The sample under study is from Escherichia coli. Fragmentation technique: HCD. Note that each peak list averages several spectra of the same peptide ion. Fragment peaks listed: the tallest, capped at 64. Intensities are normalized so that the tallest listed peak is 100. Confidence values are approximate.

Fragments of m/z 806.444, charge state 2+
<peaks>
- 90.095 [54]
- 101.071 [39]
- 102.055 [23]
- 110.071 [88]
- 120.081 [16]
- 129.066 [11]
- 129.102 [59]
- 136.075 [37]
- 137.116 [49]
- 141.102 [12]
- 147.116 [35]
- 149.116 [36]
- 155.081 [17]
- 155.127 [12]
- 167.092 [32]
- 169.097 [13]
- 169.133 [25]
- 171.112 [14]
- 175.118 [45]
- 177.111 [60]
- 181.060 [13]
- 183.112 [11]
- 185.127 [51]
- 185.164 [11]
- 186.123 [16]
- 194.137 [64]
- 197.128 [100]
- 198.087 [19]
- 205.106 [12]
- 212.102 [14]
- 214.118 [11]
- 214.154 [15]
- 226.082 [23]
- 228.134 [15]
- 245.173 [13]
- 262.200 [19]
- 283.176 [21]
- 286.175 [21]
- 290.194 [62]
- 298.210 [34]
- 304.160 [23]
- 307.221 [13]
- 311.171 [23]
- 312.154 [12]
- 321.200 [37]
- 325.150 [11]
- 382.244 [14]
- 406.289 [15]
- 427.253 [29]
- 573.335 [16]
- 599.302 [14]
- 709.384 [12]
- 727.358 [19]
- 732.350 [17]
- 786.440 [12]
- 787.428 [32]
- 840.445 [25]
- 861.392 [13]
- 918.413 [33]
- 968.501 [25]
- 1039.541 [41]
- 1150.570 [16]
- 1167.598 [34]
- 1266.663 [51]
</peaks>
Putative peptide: LK[Carbamidomethyl]VQAQIQGDEIR[Carbamidomethyl]
Estimated probability: 40%
Close rivals: LGIEINRRDNHFK, probability 10%; LKVQAQIQGDE[Carbamidomethyl]IR[Carbamidomethyl], probability 10%; LKVQAQIQGD[Carbamidomethyl]EIR[Carbamidomethyl], probability 10%; other, probability 30%
Labelled peaks under the best match: 101.071 is immonium Q; 102.055 is immonium E; 599.302 is y10-NH3²⁺